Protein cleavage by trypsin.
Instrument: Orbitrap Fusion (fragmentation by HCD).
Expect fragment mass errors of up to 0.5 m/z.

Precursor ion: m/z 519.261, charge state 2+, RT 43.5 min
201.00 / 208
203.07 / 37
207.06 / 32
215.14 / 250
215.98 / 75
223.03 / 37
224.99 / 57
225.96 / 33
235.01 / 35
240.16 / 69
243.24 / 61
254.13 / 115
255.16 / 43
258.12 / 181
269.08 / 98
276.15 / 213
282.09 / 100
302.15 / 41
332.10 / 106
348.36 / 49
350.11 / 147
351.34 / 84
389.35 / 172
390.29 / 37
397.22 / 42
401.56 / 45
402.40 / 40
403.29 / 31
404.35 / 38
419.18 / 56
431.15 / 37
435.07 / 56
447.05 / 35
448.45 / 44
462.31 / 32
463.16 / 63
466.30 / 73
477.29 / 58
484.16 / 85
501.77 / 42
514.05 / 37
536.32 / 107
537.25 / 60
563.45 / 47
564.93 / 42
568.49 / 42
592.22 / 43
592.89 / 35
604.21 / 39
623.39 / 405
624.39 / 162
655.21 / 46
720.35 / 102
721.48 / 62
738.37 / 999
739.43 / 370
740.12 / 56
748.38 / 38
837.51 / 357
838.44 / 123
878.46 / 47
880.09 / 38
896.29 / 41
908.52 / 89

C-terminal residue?
Lysine, i.e. K.

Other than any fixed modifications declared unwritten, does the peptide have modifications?
Negative.

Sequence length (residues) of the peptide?
The peptide is 9 residues long.

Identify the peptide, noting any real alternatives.
- EAVDSFIEK | secure, 99%

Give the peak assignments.
* 738.37 = y6
* 623.39 = y5
* 739.43 = y6 iso1
* 837.51 = y7
* 276.15 = y2
* 201.00 = b2
* 258.12 = y2-H2O
* 389.35 = y3
* 624.39 = y5 iso1
* 838.44 = y7 iso1
* 536.32 = y4
* 720.35 = y6-H2O
* 282.09 = b3-H2O
* 908.52 = y8
* 484.16 = b5-H2O
* 721.48 = y6-H2O iso1
* 397.22 = b4-H2O
* 390.29 = y3 iso1